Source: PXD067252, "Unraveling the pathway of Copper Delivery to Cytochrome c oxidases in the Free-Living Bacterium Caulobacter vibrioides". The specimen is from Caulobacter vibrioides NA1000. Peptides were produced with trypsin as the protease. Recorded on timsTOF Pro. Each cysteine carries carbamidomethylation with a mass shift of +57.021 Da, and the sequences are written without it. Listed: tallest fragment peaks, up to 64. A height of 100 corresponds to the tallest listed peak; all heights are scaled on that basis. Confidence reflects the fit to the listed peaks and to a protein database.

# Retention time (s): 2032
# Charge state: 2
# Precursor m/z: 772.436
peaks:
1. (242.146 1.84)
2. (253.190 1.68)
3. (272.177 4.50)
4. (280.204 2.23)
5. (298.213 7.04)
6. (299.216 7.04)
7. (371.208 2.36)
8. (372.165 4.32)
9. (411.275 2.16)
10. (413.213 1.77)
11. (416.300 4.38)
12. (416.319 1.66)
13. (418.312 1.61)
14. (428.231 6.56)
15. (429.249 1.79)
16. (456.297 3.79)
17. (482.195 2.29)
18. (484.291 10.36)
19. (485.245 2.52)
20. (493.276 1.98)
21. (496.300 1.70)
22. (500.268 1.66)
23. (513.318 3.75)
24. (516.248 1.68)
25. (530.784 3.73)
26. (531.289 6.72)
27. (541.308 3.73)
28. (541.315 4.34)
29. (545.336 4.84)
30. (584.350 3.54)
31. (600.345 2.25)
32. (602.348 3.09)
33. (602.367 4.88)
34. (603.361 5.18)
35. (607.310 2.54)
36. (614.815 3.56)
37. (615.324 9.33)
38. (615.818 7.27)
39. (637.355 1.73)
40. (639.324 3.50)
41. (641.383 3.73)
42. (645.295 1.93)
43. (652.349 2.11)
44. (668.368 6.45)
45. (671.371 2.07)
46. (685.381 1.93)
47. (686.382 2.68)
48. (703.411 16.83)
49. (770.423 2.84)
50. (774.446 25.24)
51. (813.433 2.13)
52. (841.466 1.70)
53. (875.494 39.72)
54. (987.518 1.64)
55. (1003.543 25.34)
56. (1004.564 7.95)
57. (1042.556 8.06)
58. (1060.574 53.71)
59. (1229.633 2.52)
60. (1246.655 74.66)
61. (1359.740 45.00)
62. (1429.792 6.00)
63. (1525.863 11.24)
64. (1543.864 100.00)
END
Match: LAIWGQTATGELKR (99%)
Mods: none
From protein: TonB-dependent receptor (CCNA_01859, A0A0H3C8C8)
Residues the ladder does not order: L1-A2, L12-K13
Assigned peaks: b3-H2O = 280.204, b3 = 298.213, internal-AIW = 371.208, internal-WGQ = 372.165, y3 = 416.300, internal-AIWG = 428.231, y8-H2O++ = 429.249, a4 = 456.297, b4 = 484.291, y9-H2O++ = 493.276, a5 = 513.318, y10++ = 530.784, b5 = 541.315, y4 = 545.336, y5-H2O = 584.350, y5 = 602.367, y11-NH3++ = 615.324, b6-NH3 = 652.349, y12-H2O++ = 671.371, b13++ = 685.381, y6-NH3 = 686.382, y6 = 703.411, b7 = 770.423, y7 = 774.446, b8 = 841.466, y8 = 875.494, y9 = 1003.543, y10-H2O = 1042.556, y10 = 1060.574, y11-NH3 = 1229.633, y11 = 1246.655, y12 = 1359.740, parent = 1543.864